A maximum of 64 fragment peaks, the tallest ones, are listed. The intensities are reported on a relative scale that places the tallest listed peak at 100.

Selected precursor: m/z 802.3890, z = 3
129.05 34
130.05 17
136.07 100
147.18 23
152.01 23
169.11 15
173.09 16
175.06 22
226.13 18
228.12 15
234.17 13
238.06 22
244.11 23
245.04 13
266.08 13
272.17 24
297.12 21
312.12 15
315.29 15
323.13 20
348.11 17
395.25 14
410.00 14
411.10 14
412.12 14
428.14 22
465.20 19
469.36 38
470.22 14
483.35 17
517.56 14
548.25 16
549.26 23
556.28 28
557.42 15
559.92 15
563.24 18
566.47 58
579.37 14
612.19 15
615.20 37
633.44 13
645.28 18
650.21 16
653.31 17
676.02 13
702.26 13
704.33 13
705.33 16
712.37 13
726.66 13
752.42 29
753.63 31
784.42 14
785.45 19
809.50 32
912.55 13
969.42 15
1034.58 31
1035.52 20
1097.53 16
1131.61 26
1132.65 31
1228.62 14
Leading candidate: NLS(+79.97)PAPASSSQGPPPQGPVSPGPAK
Posterior probability: 85%
Competing matches: NLSPAPASSS(+79.97)QGPPPQGPVSPGPAK (5%)
Positional isomers that this scan does not fully resolve.
Mods: phosphorylation on S3
Chemical formula: C101H162N29O37P
Theoretical neutral mass: 2404.1424 Da
Intensity explained: 39%
Cleavages seen: 12 of 24
Organism: Mus musculus
Neutral mass: 2404.145 Da
Fragment matches, assuming the first:
147.18	y1
315.29	y3
469.36	y5
556.28	y6
752.42	y8
809.50	y9
1034.58	y11
1131.61	y12
566.47	y12^2
1228.62	y13
615.20	y13^2
228.12	b2
395.25	b3
563.24	b5
969.42	b20^2
129.05	y1-18
465.20	b5-98
633.44	b7-98
297.12	b3-98 or y3-18
470.22	y5 M+1
1035.52	y11 M+1

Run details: Taxonomy: Mus musculus. Instrument | Orbitrap Fusion Lumos. MS2 resolution: low (0.5 m/z tolerance).